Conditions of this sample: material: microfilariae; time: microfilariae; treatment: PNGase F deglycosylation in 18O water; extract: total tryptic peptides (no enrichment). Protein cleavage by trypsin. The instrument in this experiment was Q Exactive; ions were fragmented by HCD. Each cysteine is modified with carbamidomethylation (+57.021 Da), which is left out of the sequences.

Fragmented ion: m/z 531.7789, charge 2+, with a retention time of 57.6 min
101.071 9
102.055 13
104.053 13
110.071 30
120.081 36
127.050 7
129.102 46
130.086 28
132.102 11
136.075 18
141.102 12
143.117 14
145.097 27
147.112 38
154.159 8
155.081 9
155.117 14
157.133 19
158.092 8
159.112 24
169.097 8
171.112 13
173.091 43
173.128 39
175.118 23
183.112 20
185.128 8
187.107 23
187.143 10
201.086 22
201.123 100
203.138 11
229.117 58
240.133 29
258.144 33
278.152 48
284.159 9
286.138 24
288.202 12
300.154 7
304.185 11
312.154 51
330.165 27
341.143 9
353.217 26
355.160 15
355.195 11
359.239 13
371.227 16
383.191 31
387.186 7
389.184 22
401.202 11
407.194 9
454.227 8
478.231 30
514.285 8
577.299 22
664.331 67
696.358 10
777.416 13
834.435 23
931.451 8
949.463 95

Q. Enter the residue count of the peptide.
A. 10 residues in total.

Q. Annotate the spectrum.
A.
147.112 y1
278.152 y2
407.194 y3
478.231 y4
577.299 y5
664.331 y6
777.416 y7
834.435 y8
949.463 y9
229.117 b2
286.138 b3
129.102 y1-H2O
130.086 y1-NH3
389.184 y3-H2O
931.451 y9-H2O
201.123 a2
258.144 a3
143.117 int GL-CO
159.112 int SV-CO
169.097 int SV-H2O
171.112 int GL
173.091 int AE-CO
187.107 int SV
201.086 int AE
300.154 int VAE
371.227 int LSVA
387.186 int SVAE
102.055 immonium E
104.053 immonium M

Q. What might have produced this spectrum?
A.
1. LDGLSVAEMK (confidence 99%)

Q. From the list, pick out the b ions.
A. b2 and b3.

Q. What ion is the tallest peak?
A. The m/z 201.123 peak is a2, meaning the first 2 residues (LD), charge 1+, minus CO.